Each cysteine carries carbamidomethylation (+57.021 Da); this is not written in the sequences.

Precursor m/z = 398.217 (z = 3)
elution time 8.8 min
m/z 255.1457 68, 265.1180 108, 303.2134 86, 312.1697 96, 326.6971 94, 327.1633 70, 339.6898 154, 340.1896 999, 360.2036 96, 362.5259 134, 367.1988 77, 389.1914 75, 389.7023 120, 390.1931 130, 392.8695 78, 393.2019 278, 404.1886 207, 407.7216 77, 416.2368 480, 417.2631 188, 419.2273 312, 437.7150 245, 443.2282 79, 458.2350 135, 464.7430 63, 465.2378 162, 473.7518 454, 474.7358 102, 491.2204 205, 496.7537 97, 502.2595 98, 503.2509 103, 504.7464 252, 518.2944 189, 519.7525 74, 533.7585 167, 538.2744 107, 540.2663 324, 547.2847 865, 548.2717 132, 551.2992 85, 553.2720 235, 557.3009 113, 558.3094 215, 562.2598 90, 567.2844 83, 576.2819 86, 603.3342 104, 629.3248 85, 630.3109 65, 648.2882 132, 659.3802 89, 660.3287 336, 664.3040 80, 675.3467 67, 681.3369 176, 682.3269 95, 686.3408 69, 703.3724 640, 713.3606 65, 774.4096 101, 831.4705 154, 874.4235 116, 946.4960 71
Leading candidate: VFDKGQVGQSK
Confidence: 0.99
Calculated monoisotopic mass: 1191.6248 Da | Bonds covered: 6 of 10 | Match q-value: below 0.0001 | Protein match: Dihydroorotase (pyrC, A0A7Y4IDD4) | Organism: Myxococcus xanthus | Stretches of unproven order: V1-F2, G8-K11
Fragment annotation:
m/z 255.1457 68 (n/a), 265.1180 108 (n/a), 303.2134 86 (n/a), 312.1697 96 (n/a), 326.6971 94 (n/a), 327.1633 70 (n/a), 339.6898 154 (n/a), 340.1896 999 (n/a), 360.2036 96 (n/a), 362.5259 134 (n/a), 367.1988 77 (n/a), 389.1914 75 (n/a), 389.7023 120 (n/a), 390.1931 130 (n/a), 392.8695 78 (n/a), 393.2019 278 (n/a), 404.1886 207 (n/a), 407.7216 77 (y8-NH3++), 416.2368 480 (y8++), 417.2631 188 (n/a), 419.2273 312 (y4+), 437.7150 245 (n/a), 443.2282 79 (n/a), 458.2350 135 (n/a), 464.7430 63 (y9-H2O++), 465.2378 162 (y9-NH3++), 473.7518 454 (y9++), 474.7358 102 (n/a), 491.2204 205 (n/a), 496.7537 97 (n/a), 502.2595 98 (n/a), 503.2509 103 (n/a), 504.7464 252 (n/a), 518.2944 189 (y5+), 519.7525 74 (n/a), 533.7585 167 (n/a), 538.2744 107 (y10-H2O++), 540.2663 324 (n/a), 547.2847 865 (b5+), 548.2717 132 (n/a), 551.2992 85 (n/a), 553.2720 235 (n/a), 557.3009 113 (n/a), 558.3094 215 (n/a), 562.2598 90 (n/a), 567.2844 83 (n/a), 576.2819 86 (n/a), 603.3342 104 (n/a), 629.3248 85 (y6-NH3+), 630.3109 65 (n/a), 648.2882 132 (n/a), 659.3802 89 (n/a), 660.3287 336 (n/a), 664.3040 80 (n/a), 675.3467 67 (b6+), 681.3369 176 (n/a), 682.3269 95 (n/a), 686.3408 69 (y7-NH3+), 703.3724 640 (y7+), 713.3606 65 (n/a), 774.4096 101 (b7+), 831.4705 154 (y8+), 874.4235 116 (n/a), 946.4960 71 (y9+)

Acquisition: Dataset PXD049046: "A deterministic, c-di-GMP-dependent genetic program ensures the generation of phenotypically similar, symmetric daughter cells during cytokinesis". Sample species: Myxococcus xanthus. Cleavage enzyme: trypsin. Tandem mass spectra were obtained on Orbitrap Exploris 480 by means of HCD fragmentation.